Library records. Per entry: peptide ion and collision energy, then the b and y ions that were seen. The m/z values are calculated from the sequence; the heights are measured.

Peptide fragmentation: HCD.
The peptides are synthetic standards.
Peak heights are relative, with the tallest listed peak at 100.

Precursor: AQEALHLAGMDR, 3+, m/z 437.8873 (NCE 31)
175.119  29 [y1]
200.103  29 [b2]
211.097  1 [y3++]
239.608  1 [y4++]
290.146  5 [y2]
325.666  1 [b6++]
329.146  5 [b3]
331.668  1 [y6++]
400.198  72 [y7++]
421.186  4 [y3]
456.740  13 [y8++]
478.208  43 [y4]
492.258  15 [y9++]
513.267  1 [b5]
549.245  100 [y5]
556.779  24 [y10++]
620.809  1 [y11++]
650.326  1 [b6]
662.329  74 [y6]
763.410  1 [b7]
799.388  25 [y7]
912.472  4 [y8]
983.509  2 [y9]

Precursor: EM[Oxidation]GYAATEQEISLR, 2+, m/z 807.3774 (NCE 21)
175.119  17 [y1]
277.085  23 [b2]
288.203  10 [y2]
334.107  9 [b3]
375.235  68 [y3]
488.319  19 [y4]
497.170  20 [b4]
568.207  20 [b5]
617.362  21 [y5]
639.244  18 [b6]
640.828  3 [y11++]
669.338  9 [y12++]
740.292  7 [b7]
742.856  8 [y13++]
745.420  33 [y6]
869.335  4 [b8]
874.463  46 [y7]
975.511  100 [y8]
997.393  3 [b9]
1046.548  97 [y9]
1117.585  86 [y10]
1126.436  5 [b10]
1239.520  11 [b11]
1280.648  7 [y11]
1326.552  2 [b12]
1337.670  35 [y12]
1439.636  3 [b13]

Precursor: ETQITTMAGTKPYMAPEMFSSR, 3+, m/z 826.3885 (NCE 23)
175.119  7 [y1]
231.098  9 [b2]
359.156  12 [b3]
427.197  18 [y7++]
462.716  7 [y8++]
472.240  9 [b4]
658.294  12 [y11++]
722.342  10 [y12++]
801.376  40 [y14++]
805.376  9 [b7]
812.889  7 [b15++]
836.895  32 [y15++]
853.387  44 [y7]
902.415  35 [y16++]
924.424  8 [y8]
952.939  45 [y17++]
1003.463  100 [y18++]
1060.005  35 [y19++]
1124.034  10 [y20++]
1315.581  16 [y11]

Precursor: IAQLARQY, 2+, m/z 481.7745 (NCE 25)
182.081  10 [y1]
185.128  43 [b2]
310.140  4 [y2]
313.187  48 [b3]
327.208  2 [b6++]
389.714  33 [y6++]
391.238  6 [b7++]
425.233  10 [y7++]
426.271  7 [b4]
466.241  20 [y3]
497.308  3 [b5]
537.278  73 [y4]
650.362  95 [y5]
653.409  11 [b6]
778.421  100 [y6]
781.468  9 [b7]
849.458  67 [y7]

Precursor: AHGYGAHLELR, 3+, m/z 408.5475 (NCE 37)
175.119  53 [y1]
209.103  70 [b2]
266.125  26 [b3]
288.203  93 [y2]
334.198  43 [y5++]
347.656  1 [b7++]
369.716  5 [y6++]
398.227  13 [y7++]
417.246  51 [y3]
429.188  3 [b4]
479.759  5 [y8++]
486.210  45 [b5]
530.330  100 [y4]
557.247  13 [b6]
667.389  29 [y5]
694.306  2 [b7]
738.426  9 [y6]
795.447  33 [y7]
1015.532  3 [y9]

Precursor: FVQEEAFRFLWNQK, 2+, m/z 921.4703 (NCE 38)
147.113  55 [y1]
247.144  92 [b2]
275.171  56 [y2]
375.203  78 [b3]
389.214  100 [y3]
504.245  43 [b4]
504.251  43 [b8++]
575.294  64 [y4]
577.785  4 [b9++]
633.288  16 [b5]
688.378  18 [y5]
704.325  17 [b6]
798.402  7 [y12++]
835.446  18 [y6]
991.547  24 [y7]
1007.495  67 [b8]
1138.616  41 [y8]
1154.563  43 [b9]
1209.653  78 [y9]
1267.647  54 [b10]
1338.695  66 [y10]
1453.726  23 [b11]
1467.738  71 [y11]
1567.769  29 [b12]
1595.797  35 [y12]

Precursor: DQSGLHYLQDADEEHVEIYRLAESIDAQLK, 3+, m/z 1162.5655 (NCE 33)
147.113  38 [y1]
244.093  29 [b2]
260.197  69 [y2]
388.146  24 [b4]
388.255  17 [y3]
459.293  100 [y4]
501.230  13 [b5]
574.320  27 [y5]
638.289  97 [b6]
760.428  10 [y13++]
774.436  12 [y7]
801.339  66 [b14++]
801.353  66 [b7]
869.869  16 [b15++]
903.478  8 [y8]
914.437  53 [b8]
919.403  11 [b16++]
943.013  25 [y16++]
983.924  18 [b17++]
1042.495  25 [b9]
1072.055  18 [y18++]
1129.569  12 [y19++]
1157.522  83 [b10]
1165.087  25 [y20++]
1222.601  18 [y21++]
1228.559  10 [b11]
1286.630  15 [y22++]
1343.172  25 [y23++]
1424.704  23 [y24++]
1514.202  14 [b26++]
1648.891  14 [y14]

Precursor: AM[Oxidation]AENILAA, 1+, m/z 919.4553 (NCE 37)
219.080  100 [b2]
274.176  3 [y3]
290.117  56 [b3]
419.159  30 [b4]
533.202  20 [b5]
646.286  18 [b6]

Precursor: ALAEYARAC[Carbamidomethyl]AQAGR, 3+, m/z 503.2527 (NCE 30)
175.119  2 [y1]
185.128  14 [b2]
232.140  1 [y2]
256.166  3 [b3]
303.178  1 [y3]
431.236  1 [y4]
445.225  1 [y8++]
480.743  7 [y9++]
502.273  1 [y5]
562.275  22 [y10++]
626.796  24 [y11++]
662.304  100 [y6]
662.315  100 [y12++]
667.320  1 [b13++]
718.857  4 [y13++]
733.341  2 [y7]

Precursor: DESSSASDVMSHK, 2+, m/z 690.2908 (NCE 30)
147.113  16 [y1]
245.077  100 [b2]
284.172  17 [y2]
332.109  28 [b3]
371.204  26 [y3]
481.224  11 [y9++]
502.244  26 [y4]
524.740  20 [y10++]
568.256  47 [y11++]
601.313  18 [y5]
632.777  10 [y12++]
716.340  21 [y6]
803.372  59 [y7]
874.409  44 [y8]
961.441  58 [y9]
1048.473  36 [y10]
1135.505  48 [y11]

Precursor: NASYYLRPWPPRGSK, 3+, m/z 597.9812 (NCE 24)
147.113  5 [y1]
186.087  23 [b2]
273.119  6 [b3]
321.190  1 [y6++]
434.719  2 [b7++]
462.756  2 [y8++]
540.807  6 [y9++]
544.320  2 [y5]
641.373  3 [y6]
678.880  24 [y11++]
712.330  1 [b6]
760.412  40 [y12++]
779.899  1 [b13++]
803.928  100 [y13++]
839.447  11 [y14++]
924.505  3 [y8]

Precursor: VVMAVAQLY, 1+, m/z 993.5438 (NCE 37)
182.081  16 [y1]
199.144  100 [b2]
295.165  8 [y2]
330.185  89 [b3]
401.222  99 [b4]
500.290  11 [b5]
571.327  4 [b6]
699.386  1 [b7]